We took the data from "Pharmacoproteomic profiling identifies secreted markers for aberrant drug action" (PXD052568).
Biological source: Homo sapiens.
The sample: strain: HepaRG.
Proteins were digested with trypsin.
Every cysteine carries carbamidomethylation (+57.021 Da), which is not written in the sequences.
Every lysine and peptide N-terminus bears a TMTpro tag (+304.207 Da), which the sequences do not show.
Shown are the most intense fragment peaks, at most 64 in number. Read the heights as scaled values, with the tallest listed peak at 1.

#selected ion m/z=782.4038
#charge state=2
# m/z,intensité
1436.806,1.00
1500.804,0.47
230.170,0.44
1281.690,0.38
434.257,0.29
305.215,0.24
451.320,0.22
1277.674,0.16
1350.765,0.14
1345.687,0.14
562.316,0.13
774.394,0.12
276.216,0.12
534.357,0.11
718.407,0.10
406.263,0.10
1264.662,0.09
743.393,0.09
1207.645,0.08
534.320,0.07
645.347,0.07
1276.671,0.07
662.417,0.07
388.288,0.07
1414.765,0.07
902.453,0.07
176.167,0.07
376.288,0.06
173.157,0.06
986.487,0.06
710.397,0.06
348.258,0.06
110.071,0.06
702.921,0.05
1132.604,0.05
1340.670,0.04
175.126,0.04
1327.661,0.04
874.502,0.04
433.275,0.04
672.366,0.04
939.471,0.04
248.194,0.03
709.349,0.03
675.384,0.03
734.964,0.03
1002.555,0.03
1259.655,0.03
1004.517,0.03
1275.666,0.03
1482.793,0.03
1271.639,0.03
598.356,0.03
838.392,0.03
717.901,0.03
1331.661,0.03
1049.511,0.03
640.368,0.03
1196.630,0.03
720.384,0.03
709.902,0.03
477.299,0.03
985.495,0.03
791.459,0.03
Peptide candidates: {"EQM(+15.99)EQM(+15.99)K": "90%"}
Modified residues: oxidation on M3 and oxidation on M6
Chemical formula: C52[13C]14H112N12[15N]4O22S2
Calculated monoisotopic mass: 1562.7930 Da
Precursor mass error: +0.1 ppm
Share of listed intensity explained: 24%
Cleavages seen: 6 of 6
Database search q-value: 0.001
From protein: Protein FAM50A (FAM50A, Q14320)
Residues the ladder does not order: none
Peak identities: 305.215 [intact tag]; 406.263 [a1]; 434.257 [b1]; 451.320 [y1]; 534.320 [a2]; 534.357 [y2-CH4SO]; 562.316 [b2]; 598.356 [y2]; 662.417 [y3-CH4SO]; 709.349 [b3]; 774.394 [b4-CH4SO]; 791.459 [y4-CH4SO]; 838.392 [b4]; 902.453 [b5-CH4SO]